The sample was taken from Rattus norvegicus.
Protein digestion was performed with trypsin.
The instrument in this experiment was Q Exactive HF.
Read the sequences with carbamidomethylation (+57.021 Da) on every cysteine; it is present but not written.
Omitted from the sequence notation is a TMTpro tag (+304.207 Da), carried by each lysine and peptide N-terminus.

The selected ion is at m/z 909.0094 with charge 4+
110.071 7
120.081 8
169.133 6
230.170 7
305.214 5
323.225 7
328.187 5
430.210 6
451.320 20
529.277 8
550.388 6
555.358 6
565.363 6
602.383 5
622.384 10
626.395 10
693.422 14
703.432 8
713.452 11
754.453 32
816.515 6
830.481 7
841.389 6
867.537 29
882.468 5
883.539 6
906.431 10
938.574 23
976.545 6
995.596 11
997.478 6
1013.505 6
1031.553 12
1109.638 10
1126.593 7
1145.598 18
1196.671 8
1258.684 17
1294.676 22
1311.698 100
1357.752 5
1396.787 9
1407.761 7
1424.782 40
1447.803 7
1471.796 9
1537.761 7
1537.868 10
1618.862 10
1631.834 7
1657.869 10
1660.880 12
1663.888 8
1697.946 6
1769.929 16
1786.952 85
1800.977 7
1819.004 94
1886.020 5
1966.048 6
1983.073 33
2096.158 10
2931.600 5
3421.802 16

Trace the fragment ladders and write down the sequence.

A neutral mass of 3632.008 Da follows from the precursor at m/z 909.0094 with charge 4+.

In the y series, reading runs from the C-terminus and begins at water plus a proton (19.018):
y1 451.320: +432.302 = K(+304.21)
y2 565.363: +114.043 = N
y3 622.384: +57.021 = G
y4 693.422: +71.038 = A
y5 830.481: +137.059 = H
y ion 1031.553: +201.072 = a gap (could be N + S, in either order)
y ion 1145.598: +114.045 = N
y ion 1258.684: +113.086 = L/I
y ion 1357.752: +99.068 = V
y ion 1471.796: +114.044 = N
y ion 1618.862: +147.066 = F
y ion 1786.952: +168.090 = a gap (could be A + P, in either order)
y ion 1886.020: +99.068 = V
y ion 1983.073: +97.053 = P
y ion 2096.158: +113.085 = L/I
The gap from the last y ion to the whole peptide (MH+) is 1536.86, which corresponds to a gap of unknown composition

From a start of one proton (1.007), the b ions read from the N-terminal end:
b2 555.358: +554.351 = a gap (could be H + L/I, after taking off the terminal +304.21, in either order)
b3 626.395: +71.037 = A
b4 754.453: +128.058 = Q
b5 867.537: +113.084 = L/I
b6 938.574: +71.037 = A
b7 995.596: +57.022 = G
b8 1109.638: +114.042 = N
b9 1196.671: +87.033 = S
b10 1311.698: +115.027 = D
b11 1424.782: +113.084 = L/I
b12 1537.868: +113.086 = L/I

Sequence with mass gaps: {554.351}AQLAGNSDLLLPV{168.090}FNVLN{201.072}HAGNK. L = Leu or Ile.

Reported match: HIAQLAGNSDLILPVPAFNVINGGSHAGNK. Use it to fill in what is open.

- (+304.21)-HI: calculated 554.350, observed 554.351
- PA: calculated 168.090, observed 168.090
- GGS: calculated 201.075, observed 201.072
Calculated mass 3632.008 Da; observed 3632.008 Da.

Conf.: 0.99
Assignments:
- 110.071: immonium H
- 120.081: immonium F
- 305.214: tag ion
- 430.210: internal PAFN
- 451.320: y1
- 529.277: internal PAFNV
- 555.358: b2
- 565.363: y2
- 622.384: y3
- 626.395: b3
- 693.422: y4
- 754.453: b4
- 830.481: y5
- 867.537: b5
- 938.574: b6
- 995.596: b7
- 1031.553: y8
- 1109.638: b8
- 1145.598: y9
- 1196.671: b9
- 1258.684: y10
- 1294.676: b10-NH3
- 1311.698: b10
- 1357.752: y11
- 1396.787: a11
- 1407.761: b11-NH3
- 1424.782: b11
- 1471.796: y12
- 1537.868: b12
- 1618.862: y13
- 1769.929: y15-NH3
- 1786.952: y15
- 1886.020: y16
- 1966.048: y17-NH3
- 1983.073: y17
- 2096.158: y18